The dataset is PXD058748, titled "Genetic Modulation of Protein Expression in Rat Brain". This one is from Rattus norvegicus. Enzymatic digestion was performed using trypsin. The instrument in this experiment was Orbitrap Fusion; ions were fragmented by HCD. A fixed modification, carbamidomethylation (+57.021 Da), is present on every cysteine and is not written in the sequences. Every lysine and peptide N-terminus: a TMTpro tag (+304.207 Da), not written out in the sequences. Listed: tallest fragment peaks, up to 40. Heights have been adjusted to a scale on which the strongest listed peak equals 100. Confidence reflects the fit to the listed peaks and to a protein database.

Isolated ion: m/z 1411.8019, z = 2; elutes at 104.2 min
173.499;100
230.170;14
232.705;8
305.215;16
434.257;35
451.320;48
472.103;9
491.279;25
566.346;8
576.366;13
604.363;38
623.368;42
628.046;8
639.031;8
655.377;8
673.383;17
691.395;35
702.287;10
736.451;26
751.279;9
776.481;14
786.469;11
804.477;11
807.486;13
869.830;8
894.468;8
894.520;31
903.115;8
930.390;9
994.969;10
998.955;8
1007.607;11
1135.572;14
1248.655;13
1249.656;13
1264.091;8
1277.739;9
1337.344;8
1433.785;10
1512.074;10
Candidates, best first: {"EGISINCGLLALGNVISALGDK": 0.99}
Mods: only the fixed ones | Molecular formula: C111[13C]14H214N28[15N]4O38S | Calculated monoisotopic mass: 2821.5869 Da | Precursor error: +0.8 ppm | Matched intensity: 63% | Cleavages seen: 15 of 21
Assigned peaks: 305.215 intact tag, 434.257 b_1, 451.320 y_1, 491.279 b_2, 566.346 y_2, 576.366 a_3, 604.363 b_3, 623.368 y_3, 673.383 b_4-H2O, 691.395 b_4, 736.451 y_4, 776.481 a_5, 786.469 b_5-H2O, 804.477 b_5, 807.486 y_5, 894.520 y_6, 1007.607 y_7, 1135.572 b_8, 1248.655 b_9, 1249.656 b_9 13C, 1277.739 y_10